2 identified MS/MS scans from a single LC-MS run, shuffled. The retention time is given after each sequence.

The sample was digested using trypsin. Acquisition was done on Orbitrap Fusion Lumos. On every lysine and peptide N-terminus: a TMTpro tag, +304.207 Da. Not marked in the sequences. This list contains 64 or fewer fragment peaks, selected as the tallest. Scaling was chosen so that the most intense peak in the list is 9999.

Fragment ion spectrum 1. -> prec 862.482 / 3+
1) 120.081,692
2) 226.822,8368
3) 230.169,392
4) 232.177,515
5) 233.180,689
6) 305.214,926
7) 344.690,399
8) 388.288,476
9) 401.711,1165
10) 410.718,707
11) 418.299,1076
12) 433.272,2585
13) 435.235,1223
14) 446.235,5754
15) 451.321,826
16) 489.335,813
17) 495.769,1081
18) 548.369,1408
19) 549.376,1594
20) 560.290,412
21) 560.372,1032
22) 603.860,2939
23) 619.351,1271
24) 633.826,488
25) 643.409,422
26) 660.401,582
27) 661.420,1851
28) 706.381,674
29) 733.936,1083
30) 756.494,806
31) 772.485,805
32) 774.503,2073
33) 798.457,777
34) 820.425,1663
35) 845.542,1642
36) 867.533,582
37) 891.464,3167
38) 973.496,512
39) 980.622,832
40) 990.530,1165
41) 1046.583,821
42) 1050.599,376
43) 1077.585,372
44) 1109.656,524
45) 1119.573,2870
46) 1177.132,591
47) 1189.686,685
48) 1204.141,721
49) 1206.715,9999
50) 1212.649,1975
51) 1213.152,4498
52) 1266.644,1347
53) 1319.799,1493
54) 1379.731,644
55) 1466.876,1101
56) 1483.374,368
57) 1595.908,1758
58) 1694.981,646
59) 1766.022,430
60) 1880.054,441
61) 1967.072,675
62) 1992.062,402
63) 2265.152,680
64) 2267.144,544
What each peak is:
* 120.081 = immonium F
* 305.214 = whole tag
* 433.272 = b_1
* 435.235 = y_3
* 603.860 = y_7 2+
* 619.351 = b_2
* 660.401 = y_8 2+
* 706.381 = b_3
* 733.936 = y_9 2+
* 772.485 = int. PEIK
* 798.457 = y_10 2+
* 820.425 = b_4
* 867.533 = y_4
* 891.464 = b_5
* 973.496 = b_6-NH3
* 980.622 = y_5
* 990.530 = b_6
* 1109.656 = y_6
* 1119.573 = b_7
* 1189.686 = y_7-NH3
* 1206.715 = y_7
* 1266.644 = b_8
* 1319.799 = y_8
* 1379.731 = b_9
* 1466.876 = y_9
* 1595.908 = y_10
* 1694.981 = y_11
* 1766.022 = y_12
* 1880.054 = y_13
* 1967.072 = y_14
Best match: QWSNAVEFLPEIKPYR - 99%
Retention time: 84.7 min

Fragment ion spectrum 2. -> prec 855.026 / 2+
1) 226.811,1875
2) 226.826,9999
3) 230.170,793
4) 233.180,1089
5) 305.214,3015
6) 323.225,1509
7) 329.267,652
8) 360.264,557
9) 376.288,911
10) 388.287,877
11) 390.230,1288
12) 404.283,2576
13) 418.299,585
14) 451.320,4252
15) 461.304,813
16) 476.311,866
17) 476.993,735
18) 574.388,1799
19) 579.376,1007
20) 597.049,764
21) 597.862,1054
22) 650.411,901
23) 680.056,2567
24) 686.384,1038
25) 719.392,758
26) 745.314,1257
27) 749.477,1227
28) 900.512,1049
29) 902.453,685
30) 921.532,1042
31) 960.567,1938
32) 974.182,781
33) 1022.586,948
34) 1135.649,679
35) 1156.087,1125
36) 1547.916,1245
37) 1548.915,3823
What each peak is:
* 305.214 = whole tag
* 376.288 = a_1
* 404.283 = b_1
* 451.320 = y_1
* 461.304 = b_2
* 574.388 = b_3
* 579.376 = y_2
* 650.411 = y_3
* 749.477 = y_4
* 921.532 = y_6
* 960.567 = b_7
* 1022.586 = y_7
Best match: VGLLTGDVAQK - 99%
Retention time: 72.3 min